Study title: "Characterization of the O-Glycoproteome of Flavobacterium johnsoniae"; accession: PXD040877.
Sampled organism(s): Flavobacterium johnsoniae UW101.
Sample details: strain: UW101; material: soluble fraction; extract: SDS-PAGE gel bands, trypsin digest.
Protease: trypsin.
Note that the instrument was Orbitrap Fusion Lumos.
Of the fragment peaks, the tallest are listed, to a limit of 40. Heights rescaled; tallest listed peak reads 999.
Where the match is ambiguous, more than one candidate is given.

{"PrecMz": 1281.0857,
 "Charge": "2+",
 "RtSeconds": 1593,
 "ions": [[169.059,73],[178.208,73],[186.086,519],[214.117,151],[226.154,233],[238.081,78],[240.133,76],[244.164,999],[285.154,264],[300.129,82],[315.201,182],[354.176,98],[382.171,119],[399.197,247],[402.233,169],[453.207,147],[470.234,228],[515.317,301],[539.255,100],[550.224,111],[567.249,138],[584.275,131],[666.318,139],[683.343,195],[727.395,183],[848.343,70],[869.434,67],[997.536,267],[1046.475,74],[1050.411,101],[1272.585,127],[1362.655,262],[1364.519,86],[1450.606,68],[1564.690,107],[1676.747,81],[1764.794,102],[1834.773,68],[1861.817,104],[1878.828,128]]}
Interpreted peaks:
244.16 y_2 +PK
315.20 y_3 +A
402.23 y_4 +S
515.32 y_5 +L
727.40 y_7 +PD
997.54 y_9 +RN
1362.66 y_12 +SYD
1764.79 y_16
1878.83 y_17 +N
1046.48 y_19 2+ +NV
186.09 b_2 +AN
285.15 b_3 +V
399.20 b_4 +N
470.23 b_5 +A
584.28 b_6 +N
683.34 b_7 +V
1834.77 b_17
226.15 y_2-H2O
1861.82 y_17-NH3
169.06 b_2-NH3
382.17 b_4-NH3
453.21 b_5-NH3
567.25 b_6-NH3
666.32 b_7-NH3
1272.59 precursor-NH3 2+
214.12 internal NV
300.13 internal NAN
Match: ANVNANVNAESDSYDRNPDLSAPK
Certainty: confident
Next best: -
Modifications: none | Molecular formula: C105H165N33O42 | Precursor mass error: -8.6 ppm | Share of listed intensity explained: 83% | Bonds covered: 14 of 23 | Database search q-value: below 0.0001 | Protein match: Hypothetical lipoprotein (Fjoh_0971, A5FLB3) | Species: Flavobacterium johnsoniae | Neutral mass: 2560.157 Da | Order not fixed by the main ion series: A1-N2, A9-D12, S13-D15, R16-N17, P18-D19, P23-K24